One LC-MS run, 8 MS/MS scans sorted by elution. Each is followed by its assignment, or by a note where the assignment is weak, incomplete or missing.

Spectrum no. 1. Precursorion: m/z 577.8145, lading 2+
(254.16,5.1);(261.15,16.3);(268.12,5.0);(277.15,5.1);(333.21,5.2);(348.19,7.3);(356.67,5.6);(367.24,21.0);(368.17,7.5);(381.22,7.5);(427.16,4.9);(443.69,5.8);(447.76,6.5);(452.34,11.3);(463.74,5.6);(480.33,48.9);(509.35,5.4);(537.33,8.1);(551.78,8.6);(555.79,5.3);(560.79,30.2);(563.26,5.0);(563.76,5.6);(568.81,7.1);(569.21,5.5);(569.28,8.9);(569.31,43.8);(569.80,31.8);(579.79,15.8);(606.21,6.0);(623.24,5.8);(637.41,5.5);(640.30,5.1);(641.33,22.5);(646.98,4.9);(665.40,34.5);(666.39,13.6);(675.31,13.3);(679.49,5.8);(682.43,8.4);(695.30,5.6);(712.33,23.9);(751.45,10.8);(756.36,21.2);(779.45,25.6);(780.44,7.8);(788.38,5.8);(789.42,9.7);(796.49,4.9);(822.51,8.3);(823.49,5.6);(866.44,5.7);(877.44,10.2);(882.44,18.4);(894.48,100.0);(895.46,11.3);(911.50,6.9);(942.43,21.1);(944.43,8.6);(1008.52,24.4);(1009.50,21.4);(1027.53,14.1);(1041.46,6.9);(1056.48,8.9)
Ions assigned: 261.15 [y2 +NK] | 675.31 [y6] | 788.38 [y7 +L] | 254.16 [b2 +RP] | 367.24 [b3 +I] | 480.33 [b4 +L] | 665.40 [b6 +GQ] | 333.21 [b6++] | 779.45 [b7 +N] | 894.48 [b8 +D] | 1008.52 [b9 +N] | 381.22 [b7-H2O++] | 877.44 [b8-NH3] | 452.34 [a4] | 637.41 [a6] | 751.45 [a7] | 568.81 [parent-H2O++] | 569.31 [parent-NH3++]
Putative IDs:
1) RPILGQNDNK - 99%
Protein match: Protein NDRG3 (NDRG3, Q9UGV2) | Position in protein: 239-248 | Observed mass: 1153.614 Da | Stretches of unproven order: R1-P2, G5-Q6

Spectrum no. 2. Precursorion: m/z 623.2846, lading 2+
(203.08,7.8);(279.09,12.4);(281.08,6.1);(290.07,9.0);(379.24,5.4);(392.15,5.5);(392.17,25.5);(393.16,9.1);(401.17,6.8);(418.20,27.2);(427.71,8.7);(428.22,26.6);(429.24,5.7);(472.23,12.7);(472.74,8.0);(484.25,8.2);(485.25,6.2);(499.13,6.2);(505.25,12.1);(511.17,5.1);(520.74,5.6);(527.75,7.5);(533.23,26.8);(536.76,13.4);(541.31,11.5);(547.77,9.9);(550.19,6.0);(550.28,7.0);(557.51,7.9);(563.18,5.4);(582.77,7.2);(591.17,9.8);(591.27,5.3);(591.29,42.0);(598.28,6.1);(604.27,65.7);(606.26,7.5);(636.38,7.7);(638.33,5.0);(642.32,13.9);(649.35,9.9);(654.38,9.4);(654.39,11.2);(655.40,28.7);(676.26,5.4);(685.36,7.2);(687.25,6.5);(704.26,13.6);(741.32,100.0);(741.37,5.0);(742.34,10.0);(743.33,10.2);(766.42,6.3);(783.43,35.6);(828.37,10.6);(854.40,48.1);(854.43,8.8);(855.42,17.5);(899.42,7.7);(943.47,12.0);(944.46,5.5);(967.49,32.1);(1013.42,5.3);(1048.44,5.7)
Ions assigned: 418.20 [y3 +QDR] | 533.23 [y4 +D] | 604.27 [y5 +A] | 741.32 [y6 +H] | 854.40 [y7 +I] | 427.71 [y7++] | 967.49 [y8 +L] | 484.25 [y8++] | 279.09 [b2 +M(ox)M] | 392.17 [b3 +L] | 505.25 [b4 +I] | 642.32 [b5 +H] | 828.37 [b7 +AD] | 401.17 [y3-NH3] | 649.35 [b6-CH4SO] | 591.29 [parent-CH4SO++]
Putative IDs:
1) M(ox)MLIHADQDR - 65%
2) MM(ox)LIHADQDR - 30%
Protein match: Coatomer subunit beta (COPB1, P53618) | Position in protein: 195-204 | Observed mass: 1244.555 Da

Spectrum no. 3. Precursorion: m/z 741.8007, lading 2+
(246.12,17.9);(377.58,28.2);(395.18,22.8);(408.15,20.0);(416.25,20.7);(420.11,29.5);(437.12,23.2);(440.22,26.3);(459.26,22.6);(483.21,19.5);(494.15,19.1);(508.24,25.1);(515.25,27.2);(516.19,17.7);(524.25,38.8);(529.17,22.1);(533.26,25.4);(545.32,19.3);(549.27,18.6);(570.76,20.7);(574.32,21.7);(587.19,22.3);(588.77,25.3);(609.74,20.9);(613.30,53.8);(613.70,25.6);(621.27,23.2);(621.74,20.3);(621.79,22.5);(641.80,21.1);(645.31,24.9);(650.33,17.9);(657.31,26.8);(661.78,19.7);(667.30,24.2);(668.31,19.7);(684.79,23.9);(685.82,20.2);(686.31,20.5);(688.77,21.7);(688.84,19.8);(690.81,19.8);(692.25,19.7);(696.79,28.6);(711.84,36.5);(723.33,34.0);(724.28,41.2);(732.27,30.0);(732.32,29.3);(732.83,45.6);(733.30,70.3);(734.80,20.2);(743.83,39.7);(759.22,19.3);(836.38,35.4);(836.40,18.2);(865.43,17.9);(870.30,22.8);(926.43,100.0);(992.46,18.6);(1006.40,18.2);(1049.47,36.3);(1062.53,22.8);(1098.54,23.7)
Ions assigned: 613.30 [y6] | 926.43 [y9 +PES] | 661.78 [y13++] | 420.11 [b4] | 870.30 [b8]
Putative IDs:
1) C(cam)GDSHPESPVGFGH - 35%
2) something else - 65%
Observed mass: 1481.587 Da

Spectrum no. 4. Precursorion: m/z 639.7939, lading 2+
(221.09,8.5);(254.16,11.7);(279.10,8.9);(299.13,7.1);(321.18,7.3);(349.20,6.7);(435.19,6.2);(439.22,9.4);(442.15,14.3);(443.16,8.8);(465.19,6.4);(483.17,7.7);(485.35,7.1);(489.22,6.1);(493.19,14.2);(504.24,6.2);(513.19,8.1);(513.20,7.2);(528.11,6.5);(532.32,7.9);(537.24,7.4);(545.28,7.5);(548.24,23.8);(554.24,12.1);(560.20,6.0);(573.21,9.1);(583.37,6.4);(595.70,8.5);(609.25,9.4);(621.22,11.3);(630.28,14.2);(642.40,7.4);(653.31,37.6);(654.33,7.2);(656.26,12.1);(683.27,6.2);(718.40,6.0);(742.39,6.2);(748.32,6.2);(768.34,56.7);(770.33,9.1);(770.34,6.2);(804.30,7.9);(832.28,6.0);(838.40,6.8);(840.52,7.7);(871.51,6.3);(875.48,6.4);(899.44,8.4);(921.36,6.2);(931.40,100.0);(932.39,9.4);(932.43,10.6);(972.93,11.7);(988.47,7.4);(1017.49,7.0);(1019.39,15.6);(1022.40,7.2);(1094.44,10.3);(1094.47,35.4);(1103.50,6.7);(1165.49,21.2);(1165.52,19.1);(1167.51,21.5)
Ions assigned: 439.22 [y3 +YEK] | 554.24 [y4 +D] | 653.31 [y5 +V] | 768.34 [y6 +D] | 931.40 [y7 +Y] | 1094.47 [y8 +Y] | 1165.49 [y9 +A] | 493.19 [internal-YDVD]
Putative IDs:
1) IAYYDVDYEK - 99%
Protein match: Protein disulfide-isomerase A3 (PDIA3, P30101) | Position in protein: 262-271 | Observed mass: 1277.573 Da | Stretches of unproven order: Y8-K10

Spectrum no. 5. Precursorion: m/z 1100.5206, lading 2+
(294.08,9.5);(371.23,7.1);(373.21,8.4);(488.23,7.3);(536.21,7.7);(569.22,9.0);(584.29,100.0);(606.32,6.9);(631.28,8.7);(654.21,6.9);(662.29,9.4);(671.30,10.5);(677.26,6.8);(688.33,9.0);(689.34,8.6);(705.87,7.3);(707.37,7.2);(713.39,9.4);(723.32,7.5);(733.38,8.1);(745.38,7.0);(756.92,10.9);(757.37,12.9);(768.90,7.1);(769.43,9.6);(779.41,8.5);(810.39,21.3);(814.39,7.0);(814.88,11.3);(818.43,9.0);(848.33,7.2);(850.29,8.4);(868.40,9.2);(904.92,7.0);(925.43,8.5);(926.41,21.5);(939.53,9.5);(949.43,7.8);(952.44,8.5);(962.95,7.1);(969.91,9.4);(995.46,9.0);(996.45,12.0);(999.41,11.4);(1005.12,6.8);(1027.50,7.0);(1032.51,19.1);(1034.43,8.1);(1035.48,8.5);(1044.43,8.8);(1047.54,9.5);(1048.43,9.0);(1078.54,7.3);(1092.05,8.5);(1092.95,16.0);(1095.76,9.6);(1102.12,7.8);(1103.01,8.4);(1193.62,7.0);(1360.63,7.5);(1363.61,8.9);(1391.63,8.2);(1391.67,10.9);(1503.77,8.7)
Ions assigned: 584.29 [y5] | 810.39 [y7 +PE] | 925.43 [y8 +D] | 996.45 [y9 +A] | 371.23 [b3 +KEI] | 757.37 [b7] | 1032.51 [b9 +QF] | 868.40 [b8-NH3]
Putative IDs:
1) KEIEDAAQFATADPEPPLEE - 90%
Protein match: Pyruvate dehydrogenase E1 component subunit alpha, somatic form, mitochondrial (PDHA1, P08559) | Position in protein: 344-363 | Observed mass: 2199.027 Da | Stretches of unproven order: K1-I3, E4-A7, Q8-F9, A10-T11, P14-E15, P16-E20

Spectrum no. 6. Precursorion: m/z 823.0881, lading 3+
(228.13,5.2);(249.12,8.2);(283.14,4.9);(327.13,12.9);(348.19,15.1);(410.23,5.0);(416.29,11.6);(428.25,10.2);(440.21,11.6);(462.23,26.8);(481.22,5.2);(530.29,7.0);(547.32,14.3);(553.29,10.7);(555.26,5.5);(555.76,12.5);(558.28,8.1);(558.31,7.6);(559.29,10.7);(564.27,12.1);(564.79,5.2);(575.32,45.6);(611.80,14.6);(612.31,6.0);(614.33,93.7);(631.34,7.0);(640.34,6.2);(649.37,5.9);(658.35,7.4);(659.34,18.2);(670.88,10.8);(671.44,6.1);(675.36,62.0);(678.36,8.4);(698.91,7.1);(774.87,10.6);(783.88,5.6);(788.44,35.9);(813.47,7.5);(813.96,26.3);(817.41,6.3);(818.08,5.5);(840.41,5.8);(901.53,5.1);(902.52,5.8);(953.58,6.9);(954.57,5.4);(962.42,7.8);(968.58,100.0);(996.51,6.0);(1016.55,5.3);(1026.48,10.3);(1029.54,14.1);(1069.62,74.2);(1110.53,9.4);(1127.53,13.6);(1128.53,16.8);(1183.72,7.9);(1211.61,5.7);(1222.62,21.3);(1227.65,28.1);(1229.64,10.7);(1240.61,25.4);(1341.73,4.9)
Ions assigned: 675.36 [y6] | 788.44 [y7 +I] | 901.53 [y8 +L] | 1016.55 [y9 +D] | 1227.65 [y11 +PN] | 614.33 [y11++] | 670.88 [y12++ +I] | 1026.48 [b10] | 1127.53 [b11 +T] | 564.27 [b11++] | 1240.61 [b12 +I] | 783.88 [b15++ +PND] | 840.41 [b16++ +L] | 996.51 [y18-NH3++] | 555.26 [b11-H2O++] | 1222.62 [b12-H2O] | 611.80 [b12-H2O++] | 774.87 [b15-H2O++] | 817.41 [parent-NH3+++] | 327.13 [internal-PND] | 440.21 [internal-IPND] | 553.29 [internal-PNDLI] | 1128.53 [b11 13C]
Putative IDs:
1) ASAQTTSHELTIPNDLIGC(cam)IIGR - 90%
Protein match: Poly(rC)-binding protein 2 (PCBP2, Q15366) | Position in protein: 283-305 | Observed mass: 2466.242 Da | Stretches of unproven order: A1-L10, P13-N14, G18-R23

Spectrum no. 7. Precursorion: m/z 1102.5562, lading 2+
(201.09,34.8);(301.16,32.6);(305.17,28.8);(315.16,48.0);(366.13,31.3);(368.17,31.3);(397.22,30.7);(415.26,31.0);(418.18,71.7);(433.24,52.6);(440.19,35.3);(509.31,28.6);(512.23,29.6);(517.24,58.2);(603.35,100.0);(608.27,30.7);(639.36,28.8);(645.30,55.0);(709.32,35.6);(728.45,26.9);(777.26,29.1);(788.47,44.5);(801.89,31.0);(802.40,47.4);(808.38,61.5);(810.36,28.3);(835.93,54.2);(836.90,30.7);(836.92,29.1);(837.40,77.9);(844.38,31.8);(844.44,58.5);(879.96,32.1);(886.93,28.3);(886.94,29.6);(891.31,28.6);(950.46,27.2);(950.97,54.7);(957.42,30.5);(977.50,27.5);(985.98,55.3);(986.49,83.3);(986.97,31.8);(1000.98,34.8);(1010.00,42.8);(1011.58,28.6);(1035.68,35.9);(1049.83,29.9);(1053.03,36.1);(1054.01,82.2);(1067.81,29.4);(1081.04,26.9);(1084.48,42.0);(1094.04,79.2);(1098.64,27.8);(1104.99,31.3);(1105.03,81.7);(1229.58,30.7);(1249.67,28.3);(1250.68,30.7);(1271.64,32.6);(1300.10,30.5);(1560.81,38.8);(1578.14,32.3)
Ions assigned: 433.24 [y5] | 603.35 [y7 +AV] | 1098.64 [y12] | 1249.67 [y13 +E(na)] | 844.44 [y16++ +QYF] | 879.96 [y17++ +A] | 1053.03 [y20++ +SQM] | 315.16 [b3 +VSQ] | 517.24 [b5 +MA] | 645.30 [b6 +Q] | 808.38 [b7 +Y] | 835.93 [y16-NH3++] | 1000.98 [y19-NH3++] | 1094.04 [parent-NH3++] | 1250.68 [y13 13C]
Putative IDs:
1) VSQMAQYFEPLTLAAVGAASK plus a sodium ion in place of a proton (+21.982 Da), site not determined - 90%
Protein match: Talin-1 (TLN1, Q9Y490) | Position in protein: 1731-1751 | Observed mass: 2203.098 Da

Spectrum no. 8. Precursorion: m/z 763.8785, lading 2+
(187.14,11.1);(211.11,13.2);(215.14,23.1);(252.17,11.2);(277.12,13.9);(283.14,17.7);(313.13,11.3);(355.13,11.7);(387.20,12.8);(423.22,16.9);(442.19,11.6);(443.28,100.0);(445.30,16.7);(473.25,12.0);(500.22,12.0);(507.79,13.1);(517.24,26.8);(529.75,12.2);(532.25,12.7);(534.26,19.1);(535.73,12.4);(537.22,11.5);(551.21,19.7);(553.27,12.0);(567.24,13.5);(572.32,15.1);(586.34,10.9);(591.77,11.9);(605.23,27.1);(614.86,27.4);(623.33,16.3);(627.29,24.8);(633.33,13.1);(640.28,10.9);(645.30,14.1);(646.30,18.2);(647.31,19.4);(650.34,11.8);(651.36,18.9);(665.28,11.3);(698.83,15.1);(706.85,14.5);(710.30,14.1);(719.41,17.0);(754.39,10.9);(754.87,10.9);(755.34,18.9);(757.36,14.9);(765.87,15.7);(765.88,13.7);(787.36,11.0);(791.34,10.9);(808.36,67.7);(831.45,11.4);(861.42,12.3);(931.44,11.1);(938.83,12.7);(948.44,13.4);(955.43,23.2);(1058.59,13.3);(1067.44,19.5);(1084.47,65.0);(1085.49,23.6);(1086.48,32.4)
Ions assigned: 443.28 [y4] | 572.32 [y5 +E] | 719.41 [y6 +F] | 517.24 [b5] | 645.30 [b6 +Q] | 808.36 [b7 +Y] | 955.43 [b8 +F] | 1084.47 [b9 +E] | 215.14 [y2-H2O] | 500.22 [b5-NH3] | 627.29 [b6-H2O] | 791.34 [b7-NH3] | 1067.44 [b9-NH3] | 754.87 [parent-H2O++]
Putative IDs:
1) VSQMAQYFEPLTL - 80%
2) something else - 20%
Observed mass: 1525.742 Da

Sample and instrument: Sample species: Homo sapiens. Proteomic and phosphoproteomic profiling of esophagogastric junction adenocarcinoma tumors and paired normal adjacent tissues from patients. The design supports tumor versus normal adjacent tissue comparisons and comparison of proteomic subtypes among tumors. Proteolysis: trypsin. Instrument used: autoflex.